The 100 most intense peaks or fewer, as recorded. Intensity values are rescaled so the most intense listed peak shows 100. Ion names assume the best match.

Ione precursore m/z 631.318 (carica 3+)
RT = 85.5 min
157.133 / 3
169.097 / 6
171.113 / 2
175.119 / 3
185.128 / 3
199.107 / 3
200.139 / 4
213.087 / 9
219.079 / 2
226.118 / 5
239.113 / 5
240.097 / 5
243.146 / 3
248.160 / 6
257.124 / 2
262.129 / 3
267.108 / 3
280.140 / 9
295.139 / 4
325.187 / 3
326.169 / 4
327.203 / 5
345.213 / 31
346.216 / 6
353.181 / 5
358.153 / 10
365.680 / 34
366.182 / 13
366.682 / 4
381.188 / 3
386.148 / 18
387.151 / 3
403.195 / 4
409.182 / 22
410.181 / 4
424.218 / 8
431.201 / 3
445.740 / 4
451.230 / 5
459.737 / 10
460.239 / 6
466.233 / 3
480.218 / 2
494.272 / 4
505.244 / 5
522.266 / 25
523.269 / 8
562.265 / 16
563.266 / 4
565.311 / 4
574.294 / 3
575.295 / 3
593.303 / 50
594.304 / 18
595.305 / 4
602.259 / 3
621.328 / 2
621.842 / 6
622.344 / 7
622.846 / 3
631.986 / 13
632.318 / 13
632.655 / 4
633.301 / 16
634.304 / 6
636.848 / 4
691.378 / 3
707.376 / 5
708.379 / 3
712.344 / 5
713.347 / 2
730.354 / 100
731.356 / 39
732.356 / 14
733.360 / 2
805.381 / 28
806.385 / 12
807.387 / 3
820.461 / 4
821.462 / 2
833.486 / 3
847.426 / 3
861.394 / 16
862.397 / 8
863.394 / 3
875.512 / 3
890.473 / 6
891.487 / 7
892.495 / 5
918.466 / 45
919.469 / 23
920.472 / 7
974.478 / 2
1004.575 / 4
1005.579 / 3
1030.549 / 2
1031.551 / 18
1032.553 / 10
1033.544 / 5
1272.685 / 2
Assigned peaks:
248.160: y2
345.213: y3
505.244: y4
562.265: y5
633.301: y6
730.354: y7
365.680: y7++
861.394: y8
431.201: y8++
974.478: y9
280.140: b3
409.182: b4
522.266: b5
593.303: b6
805.381: b8
403.195: b8++
918.466: b9
459.737: b9++
1031.551: b10
327.203: y3-H2O
712.344: y7-H2O
262.129: b3-H2O
575.295: b6-H2O
381.188: a4
494.272: a5
565.311: a6
890.473: a9
157.133: int IA-CO
169.097: int AP
171.113: int PT-CO
185.128: int IA
199.107: int PT
213.087: int PD
226.118: int PAG
239.113: int HE-CO
267.108: int HE
326.169: int PDL
386.148: int PAGC(cam)
451.230: int AHEI
346.216: y3 isotope
366.182: y7++ isotope
366.682: y7++ 2nd isotope
387.151: int PAGC(cam) isotope
460.239: b9++ isotope
523.269: b5 isotope
563.266: y5 isotope
594.304: b6 isotope
595.305: b6 2nd isotope
634.304: y6 isotope
713.347: y7-H2O isotope
731.356: y7 isotope
732.356: y7 2nd isotope
733.360: y7 3rd isotope
806.385: b8 isotope
807.387: b8 2nd isotope
862.397: y8 isotope
863.394: y8 2nd isotope
919.469: b9 isotope
920.472: b9 2nd isotope
1032.553: b10 isotope
Rank 1: AAHEIAPDLLMPAGC(cam)PTK
Confidence in the match: 0.99
Not ruled out: nothing close
Modified residues: carbamidomethylation on C15; Elemental formula: C82H134N22O25S2; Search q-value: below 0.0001; Organism: Ruegeria pomeroyi; Neutral mass: 1890.932 Da; Residues whose order the peaks leave open: A1-H3, P7-D8, T17-K18

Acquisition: The study covers Alteromonas macleodii and Ruegeria pomeroyi DSS-3. Recorded for this sample: strain: DSS-3; material: cells; medium: acetate. Proteins were subjected to digestion with trypsin. The peptides were measured on Orbitrap Fusion.